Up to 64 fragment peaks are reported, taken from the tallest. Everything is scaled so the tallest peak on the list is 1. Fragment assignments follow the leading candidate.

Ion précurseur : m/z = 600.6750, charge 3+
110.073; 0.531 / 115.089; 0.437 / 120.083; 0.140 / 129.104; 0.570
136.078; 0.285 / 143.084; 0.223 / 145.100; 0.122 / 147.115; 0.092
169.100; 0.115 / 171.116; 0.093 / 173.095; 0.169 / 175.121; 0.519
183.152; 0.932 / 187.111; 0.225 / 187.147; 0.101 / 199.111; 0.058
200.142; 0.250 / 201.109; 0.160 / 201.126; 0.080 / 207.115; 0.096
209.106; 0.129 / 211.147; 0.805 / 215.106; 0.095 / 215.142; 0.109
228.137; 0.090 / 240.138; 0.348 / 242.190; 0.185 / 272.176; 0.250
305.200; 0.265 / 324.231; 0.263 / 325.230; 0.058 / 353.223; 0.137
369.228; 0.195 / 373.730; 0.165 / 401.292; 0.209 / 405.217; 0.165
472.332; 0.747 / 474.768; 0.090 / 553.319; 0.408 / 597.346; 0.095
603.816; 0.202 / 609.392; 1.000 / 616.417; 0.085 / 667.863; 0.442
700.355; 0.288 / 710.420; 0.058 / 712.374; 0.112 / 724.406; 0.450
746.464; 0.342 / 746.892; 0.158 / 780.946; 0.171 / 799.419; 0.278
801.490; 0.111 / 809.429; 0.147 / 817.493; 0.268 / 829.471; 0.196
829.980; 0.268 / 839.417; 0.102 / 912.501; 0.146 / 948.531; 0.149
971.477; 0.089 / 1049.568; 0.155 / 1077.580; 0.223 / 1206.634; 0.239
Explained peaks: 175.12: y1 | 401.29: y3 | 472.33: y4 | 609.39: y5 | 305.20: y5 2+ | 373.73: y6 2+ | 817.49: y7 | 948.53: y8 | 474.77: y8 2+ | 1077.58: y9 | 1206.63: y10 | 603.82: y10 2+ | 667.86: y11 2+ | 724.41: y12 2+ | 780.95: y13 2+ | 829.47: y14 2+ | 553.32: y14 3+ | 143.08: b2 | 240.14: b3 | 353.22: b4 | 115.09: a2 | 325.23: a4 | 169.10: int(AP) | 183.15: int(PL-CO) | 209.11: int(AH) | 211.15: int(PL) | 242.19: int(LK) | 324.23: int(PLL) | 710.42: int(PLLKEE) | 110.07: H immonium | 829.98: y14 2+ isotope
Likeliest peptide: AAPLLKEEMAHHALLR
Estimated confidence: 99%
Modifications: none; Elemental formula: C80H134N24O21S; Theoretical neutral mass: 1798.9876 Da; Bonds covered: 13 of 15; Source protein: Ecto-ADP-ribosyltransferase 5 (ART5, Q96L15); Protein positions: 50-65; Residues whose order the peaks leave open: none

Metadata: Derived from Homo sapiens. Cleaved with trypsin. The method of fragmentation was HCD.